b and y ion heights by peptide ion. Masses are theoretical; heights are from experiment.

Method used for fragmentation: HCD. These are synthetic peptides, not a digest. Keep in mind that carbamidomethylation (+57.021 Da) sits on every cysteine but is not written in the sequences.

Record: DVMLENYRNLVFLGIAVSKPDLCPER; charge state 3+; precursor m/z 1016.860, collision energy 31
(175.119 14) = y1
(215.103 11) = b2
(346.143 11) = b3
(401.214 8) = y3
(443.708 6) = y7++
(551.271 11) = y9++
(588.270 6) = b5
(600.806 7) = y10++
(624.806 16) = b10++
(636.324 16) = y11++
(674.329 49) = y5
(674.340 49) = b11++
(747.874 10) = b12++
(804.416 9) = b13++
(832.927 19) = b14++
(886.409 100) = y7
(1014.504 16) = y8
(1101.536 36) = y9
(1200.604 29) = y10
(1248.604 14) = b10
(1271.641 30) = y11
(1347.673 27) = b11
(1441.747 15) = y13
(1494.741 15) = b12
(1664.846 15) = b14

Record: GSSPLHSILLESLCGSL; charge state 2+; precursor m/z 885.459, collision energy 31
(110.071 18) = imm. H
(132.102 27) = y1
(145.061 13) = b2
(219.134 32) = y2
(276.155 9) = y3
(436.186 82) = y4
(446.748 5) = b9++
(503.290 8) = b10++
(549.270 10) = y5
(567.811 10) = b11++
(579.289 33) = b6
(611.327 8) = b12++
(636.302 7) = y6
(666.321 37) = b7
(765.345 5) = y7
(779.405 53) = b8
(892.489 100) = b9
(1005.573 77) = b10
(1134.615 80) = b11
(1191.629 4) = y11
(1221.647 44) = b12
(1334.731 29) = b13
(1494.762 6) = b14

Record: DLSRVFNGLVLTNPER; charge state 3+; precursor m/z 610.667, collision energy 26
(175.119 4) = y1
(229.118 9) = b2
(308.656 3) = y5++
(365.198 9) = y6++
(401.214 25) = y3
(414.732 3) = y7++
(445.230 16) = b8++
(501.772 13) = b9++
(515.257 33) = y4
(551.306 11) = b10++
(571.320 3) = b5
(616.305 93) = y5
(658.372 5) = b12++
(718.388 3) = b6
(729.389 100) = y6
(801.442 10) = y14++
(828.441 62) = b15++
(828.457 62) = y7
(889.453 66) = b8
(1002.537 73) = b9
(1101.605 39) = b10
(1214.689 3) = b11

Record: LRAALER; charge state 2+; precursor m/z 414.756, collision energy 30
(175.119 100) = y1
(270.192 9) = b2
(358.214 6) = y6++
(412.267 16) = b4
(488.283 10) = y4
(525.351 20) = b5
(559.320 72) = y5
(654.393 63) = b6